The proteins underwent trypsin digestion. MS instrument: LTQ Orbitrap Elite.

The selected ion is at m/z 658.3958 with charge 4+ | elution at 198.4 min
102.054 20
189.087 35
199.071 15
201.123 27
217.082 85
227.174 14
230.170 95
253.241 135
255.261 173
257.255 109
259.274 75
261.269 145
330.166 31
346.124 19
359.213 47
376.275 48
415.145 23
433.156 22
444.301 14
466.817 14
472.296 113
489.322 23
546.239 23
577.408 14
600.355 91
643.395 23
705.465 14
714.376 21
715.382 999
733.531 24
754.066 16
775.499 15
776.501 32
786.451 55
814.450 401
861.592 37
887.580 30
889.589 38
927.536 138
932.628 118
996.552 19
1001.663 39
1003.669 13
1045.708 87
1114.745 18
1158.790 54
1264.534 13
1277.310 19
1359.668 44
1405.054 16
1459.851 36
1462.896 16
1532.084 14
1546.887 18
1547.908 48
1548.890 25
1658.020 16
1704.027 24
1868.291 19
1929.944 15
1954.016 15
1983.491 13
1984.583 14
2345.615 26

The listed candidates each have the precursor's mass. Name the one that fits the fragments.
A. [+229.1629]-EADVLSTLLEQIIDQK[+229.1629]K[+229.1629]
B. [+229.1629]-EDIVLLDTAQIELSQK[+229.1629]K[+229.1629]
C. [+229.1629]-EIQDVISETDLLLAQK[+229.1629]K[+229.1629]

The answer is C. Matches among the b and y ions: 4 for A, 4 for B and 14 for C.

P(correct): 0.99
Interpreted peaks:
imm. E: 102.054
internal-SE-CO: 189.087
internal-SE-H2O: 199.071
internal-IS: 201.123
internal-SE: 217.082
internal-LL: 227.174
intact tag: 230.170
internal-ISE: 330.166
internal-ETD: 346.124
b1+: 359.213
y1+: 376.275
internal-SETD: 433.156
a2+: 444.301
y4++: 466.817
b2+: 472.296
b3+: 600.355
b4+: 715.382
y2+: 733.531
a5+: 786.451
b5+: 814.450
y3+: 861.592
b6+: 927.536
y4+: 932.628
b7-H2O+: 996.552
y5+: 1045.708
y6+: 1158.790
y11+: 1704.027